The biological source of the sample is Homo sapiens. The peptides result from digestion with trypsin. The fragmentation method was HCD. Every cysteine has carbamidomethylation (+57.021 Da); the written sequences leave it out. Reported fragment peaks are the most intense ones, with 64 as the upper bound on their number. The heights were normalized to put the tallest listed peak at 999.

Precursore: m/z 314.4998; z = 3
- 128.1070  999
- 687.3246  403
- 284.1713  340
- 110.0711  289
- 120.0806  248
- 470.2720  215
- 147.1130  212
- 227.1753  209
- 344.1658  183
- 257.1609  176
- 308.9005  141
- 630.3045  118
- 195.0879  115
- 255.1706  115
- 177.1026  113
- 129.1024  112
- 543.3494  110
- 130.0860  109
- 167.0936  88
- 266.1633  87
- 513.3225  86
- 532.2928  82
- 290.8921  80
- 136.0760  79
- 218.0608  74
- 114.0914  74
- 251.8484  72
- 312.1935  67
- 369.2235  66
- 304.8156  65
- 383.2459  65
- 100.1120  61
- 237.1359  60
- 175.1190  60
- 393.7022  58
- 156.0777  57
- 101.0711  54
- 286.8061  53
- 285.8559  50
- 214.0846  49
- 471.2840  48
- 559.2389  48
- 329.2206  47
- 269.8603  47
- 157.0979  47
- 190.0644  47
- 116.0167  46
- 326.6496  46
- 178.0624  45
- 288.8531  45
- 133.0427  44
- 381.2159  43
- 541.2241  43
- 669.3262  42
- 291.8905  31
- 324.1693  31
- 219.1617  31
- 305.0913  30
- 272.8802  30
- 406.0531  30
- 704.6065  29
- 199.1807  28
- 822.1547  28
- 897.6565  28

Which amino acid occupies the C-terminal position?
It is lysine (K).

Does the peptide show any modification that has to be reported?
Yes, it bears acetylation on the N-terminus.

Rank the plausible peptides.
(ac)-IVGCSVHK
Confidence: confident, 99%
Next best: none in contention

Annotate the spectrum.
* 110.0711 = imm H
* 128.1070 = a1
* 129.1024 = y1-18
* 130.0860 = y1-17
* 133.0427 = imm C(cam)
* 147.1130 = y1
* 157.0979 = internal-VG
* 190.0644 = internal-GC-28
* 218.0608 = internal-GC
* 227.1753 = a2
* 237.1359 = internal-VH
* 255.1706 = b2
* 266.1633 = y2-18
* 284.1713 = y2
* 305.0913 = internal-GCS
* 312.1935 = b3
* 324.1693 = internal-SVH
* 344.1658 = y6^2+
* 393.7022 = y7^2+
* 470.2720 = y4
* 630.3045 = y5
* 687.3246 = y6

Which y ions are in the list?
y1, y2, y4, y5, y6 and y7.

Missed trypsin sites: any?
None were missed.

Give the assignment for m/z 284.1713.
Peak m/z 284.1713 -> y2: the last 2 residues (HK), charge 1+.